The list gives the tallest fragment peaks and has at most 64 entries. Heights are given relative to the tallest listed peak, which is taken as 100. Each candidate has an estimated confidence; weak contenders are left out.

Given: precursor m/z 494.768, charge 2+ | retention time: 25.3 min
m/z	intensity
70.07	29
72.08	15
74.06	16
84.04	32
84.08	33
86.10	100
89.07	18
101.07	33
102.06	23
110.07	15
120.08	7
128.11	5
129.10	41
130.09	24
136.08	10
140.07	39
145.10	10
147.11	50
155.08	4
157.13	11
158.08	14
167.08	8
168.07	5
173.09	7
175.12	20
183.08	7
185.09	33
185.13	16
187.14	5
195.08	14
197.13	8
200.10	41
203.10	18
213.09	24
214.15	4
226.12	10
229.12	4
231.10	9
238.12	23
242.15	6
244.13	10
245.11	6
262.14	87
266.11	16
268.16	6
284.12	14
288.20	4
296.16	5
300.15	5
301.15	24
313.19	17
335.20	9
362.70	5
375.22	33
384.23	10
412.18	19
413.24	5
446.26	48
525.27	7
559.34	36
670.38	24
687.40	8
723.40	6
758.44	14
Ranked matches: {"ETAQLAIDK": "very high, 99%"}
Modified residues: none | Theoretical neutral mass: 987.5237 Da | Bond coverage: 7 of 8 | Protein match: ARS-binding factor 1 (ABF1, P14164) | Residues: 576-584 | Organism: Saccharomyces cerevisiae | Observed mass: 987.521 Da | Order taken from the database: E1-T2
Peaks accounted for: 74.06 (imm(T)); 84.04 (imm(E-H2O)); 84.08 (imm(K-NH3)); 86.10 (imm(L/I)); 101.07 (imm(Q)); 102.06 (a1); 129.10 (y1-H2O); 130.09 (y1-NH3); 145.10 (internal TA-CO); 147.11 (y1); 155.08 (internal TA-H2O); 157.13 (internal LA-CO); 173.09 (internal TA); 185.13 (internal LA); 200.10 (internal AQ); 203.10 (a2); 213.09 (b2-H2O); 214.15 (internal QL-CO); 229.12 (internal ID); 231.10 (b2); 242.15 (internal QL); 244.13 (y2-H2O); 245.11 (y2-NH3); 262.14 (y2); 284.12 (b3-H2O); 300.15 (internal AID); 301.15 (internal TAQ); 313.19 (internal AQL); 335.20 (y6-H2O^2+); 375.22 (y3); 384.23 (internal AQLA); 412.18 (b4-H2O); 413.24 (internal LAID); 446.26 (y4); 525.27 (b5-H2O); 559.34 (y5); 670.38 (y6-NH3); 687.40 (y6); 758.44 (y7)

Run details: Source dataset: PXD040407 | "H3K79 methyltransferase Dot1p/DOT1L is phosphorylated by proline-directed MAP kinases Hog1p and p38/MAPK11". The sample originates from Saccharomyces cerevisiae. Peptides analysed by nano-LC-MS/MS with HCD on an Orbitrap (Q Exactive). Recorded for this sample: material: purified Dot1p protein (gel band). Digested with trypsin. Acquisition instrument: Q Exactive HF.